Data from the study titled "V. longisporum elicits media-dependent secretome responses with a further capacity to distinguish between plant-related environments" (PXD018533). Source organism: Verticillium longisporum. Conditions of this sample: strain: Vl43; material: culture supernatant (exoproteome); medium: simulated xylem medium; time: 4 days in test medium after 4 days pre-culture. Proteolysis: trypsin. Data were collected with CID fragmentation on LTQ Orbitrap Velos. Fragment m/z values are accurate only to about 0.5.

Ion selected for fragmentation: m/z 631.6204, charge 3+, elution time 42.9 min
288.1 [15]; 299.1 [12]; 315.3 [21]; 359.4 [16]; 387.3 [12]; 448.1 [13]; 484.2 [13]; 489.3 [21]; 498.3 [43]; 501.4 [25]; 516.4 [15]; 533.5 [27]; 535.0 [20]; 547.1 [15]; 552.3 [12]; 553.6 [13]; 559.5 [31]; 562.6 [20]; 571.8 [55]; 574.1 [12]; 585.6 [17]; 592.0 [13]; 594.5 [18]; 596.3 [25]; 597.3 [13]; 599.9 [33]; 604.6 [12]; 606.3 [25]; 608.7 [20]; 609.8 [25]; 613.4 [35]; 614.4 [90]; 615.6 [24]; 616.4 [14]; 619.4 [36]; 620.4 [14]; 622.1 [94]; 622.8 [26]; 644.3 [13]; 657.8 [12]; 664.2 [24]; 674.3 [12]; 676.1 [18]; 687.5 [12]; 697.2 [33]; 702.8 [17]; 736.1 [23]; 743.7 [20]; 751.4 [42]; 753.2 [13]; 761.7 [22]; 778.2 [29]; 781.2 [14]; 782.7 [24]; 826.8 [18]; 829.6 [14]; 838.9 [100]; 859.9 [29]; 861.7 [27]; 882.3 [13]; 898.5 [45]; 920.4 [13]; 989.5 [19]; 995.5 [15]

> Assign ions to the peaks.
501.4 y3 +YYR, 664.2 y4 +Y, 751.4 y5 +S, 898.5 y6 +F, 838.9 y13^2, 882.3 b8, 995.5 b9 +L, 498.3 b9^2, 571.8 b10^2 +F, 697.2 b12^2 +SY, 859.9 b14^2 +YY, 484.2 y3-NH3

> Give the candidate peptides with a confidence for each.
DTPSHNETLFSYYYR
Match confidence: 99%